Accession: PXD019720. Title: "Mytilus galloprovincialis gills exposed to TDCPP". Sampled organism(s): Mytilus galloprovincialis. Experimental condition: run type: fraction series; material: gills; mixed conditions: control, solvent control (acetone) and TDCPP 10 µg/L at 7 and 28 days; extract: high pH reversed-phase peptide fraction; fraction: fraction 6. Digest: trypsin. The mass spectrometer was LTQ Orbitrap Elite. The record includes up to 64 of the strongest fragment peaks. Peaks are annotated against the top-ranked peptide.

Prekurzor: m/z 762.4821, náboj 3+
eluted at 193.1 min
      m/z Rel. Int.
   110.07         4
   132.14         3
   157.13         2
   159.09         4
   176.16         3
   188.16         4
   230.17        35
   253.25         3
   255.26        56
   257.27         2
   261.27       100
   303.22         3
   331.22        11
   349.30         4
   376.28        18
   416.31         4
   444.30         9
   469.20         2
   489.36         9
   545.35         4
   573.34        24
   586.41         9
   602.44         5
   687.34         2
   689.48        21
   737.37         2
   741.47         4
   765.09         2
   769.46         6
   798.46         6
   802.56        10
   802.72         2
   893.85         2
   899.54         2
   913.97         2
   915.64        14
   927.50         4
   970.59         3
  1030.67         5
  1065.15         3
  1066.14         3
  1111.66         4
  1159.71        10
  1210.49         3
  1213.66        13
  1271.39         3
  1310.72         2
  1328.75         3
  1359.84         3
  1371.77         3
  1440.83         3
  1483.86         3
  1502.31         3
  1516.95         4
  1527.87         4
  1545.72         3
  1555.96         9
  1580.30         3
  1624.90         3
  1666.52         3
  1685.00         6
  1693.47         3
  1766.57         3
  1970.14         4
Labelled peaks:
- 376.28: y1
- 489.36: y2
- 602.44: y3
- 689.48: y4
- 802.56: y5
- 915.64: y6
- 1030.67: y7
- 1159.71: y8
- 1516.95: y9
- 331.22: b1
- 444.30: b2
- 573.34: b3
- 769.46: b5
- 1483.86: b9
- 303.22: a1
- 416.31: a2
- 545.35: a3
- 741.47: a5
- 798.46: int PVK(tmt)ED
- 230.17: tag ion
Peptide call: (tmt)-TIEPVK(tmt)EDLLSLIK(tmt)
Certainty: 0.75
Neutral mass: 2284.424 Da